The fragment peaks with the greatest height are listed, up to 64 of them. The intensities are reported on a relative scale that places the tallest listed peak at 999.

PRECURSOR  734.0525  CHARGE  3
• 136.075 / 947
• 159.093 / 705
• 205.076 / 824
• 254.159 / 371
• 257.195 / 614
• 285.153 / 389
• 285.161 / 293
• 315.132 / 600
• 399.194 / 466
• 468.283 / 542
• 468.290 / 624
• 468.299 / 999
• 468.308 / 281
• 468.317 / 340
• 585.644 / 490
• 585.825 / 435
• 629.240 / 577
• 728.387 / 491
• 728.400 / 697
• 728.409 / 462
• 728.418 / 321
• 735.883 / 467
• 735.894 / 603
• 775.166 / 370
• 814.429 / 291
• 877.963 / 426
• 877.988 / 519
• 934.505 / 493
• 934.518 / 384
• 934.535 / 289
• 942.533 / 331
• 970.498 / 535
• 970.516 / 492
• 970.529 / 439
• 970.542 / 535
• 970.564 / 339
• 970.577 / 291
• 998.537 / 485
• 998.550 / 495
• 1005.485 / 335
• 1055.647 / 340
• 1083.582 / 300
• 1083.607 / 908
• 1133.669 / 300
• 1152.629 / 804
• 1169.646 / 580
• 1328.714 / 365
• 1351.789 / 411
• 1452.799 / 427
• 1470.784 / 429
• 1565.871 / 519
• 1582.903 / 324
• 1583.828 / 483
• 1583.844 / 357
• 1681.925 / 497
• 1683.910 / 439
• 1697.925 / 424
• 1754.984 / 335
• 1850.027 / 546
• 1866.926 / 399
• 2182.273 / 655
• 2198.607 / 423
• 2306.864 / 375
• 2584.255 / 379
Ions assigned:
W immonium	159.093
y2	205.076
int(LNG)	285.153
y3-H2O	315.132
int(NLNG)	399.194
b4-NH3	468.290
b10++	585.825
precursor-NH3+++	728.387
b6	728.409
b12++	735.894
b15++	877.963
b16++	934.505
a8	942.533
b8	970.529
b17++	998.537
b9	1083.607
b10-H2O	1152.629
b12-H2O	1452.799
b12	1470.784
b13-H2O	1565.871
b13	1583.844
b14	1697.925
b15	1754.984
b16-H2O	1850.027
Proposed peptide: RLKSQDLELSWNLNGLQAD (prob. 99%)
Mods: none
Molecular formula: C95H154N28O32
Theoretical neutral mass: 2199.1284 Da
Intensity explained: 41%
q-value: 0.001
Protein's organism: Homo sapiens
Order not shown by the fragments: R1-D6, L7-E8, W11-N12, A18-D19

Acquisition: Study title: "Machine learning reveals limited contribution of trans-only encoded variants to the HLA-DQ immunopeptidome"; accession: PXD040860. Taxonomy: Homo sapiens. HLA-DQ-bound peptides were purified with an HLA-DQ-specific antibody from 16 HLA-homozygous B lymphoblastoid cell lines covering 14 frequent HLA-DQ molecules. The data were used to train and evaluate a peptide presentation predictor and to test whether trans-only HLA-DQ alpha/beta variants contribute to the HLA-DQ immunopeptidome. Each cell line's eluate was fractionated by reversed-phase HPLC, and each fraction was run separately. Experimental condition: run type: fraction series; strain: IHW09004; material: HLA-homozygous B lymphoblastoid cells; medium: RPMI with 15% fetal bovine serum and sodium pyruvate; extract: HLA-DQ-bound peptides (SPVL3 antibody affinity eluate); fraction: RP-HPLC fraction 24. The peptides were measured without protease digestion. The instrument was TripleTOF 5600.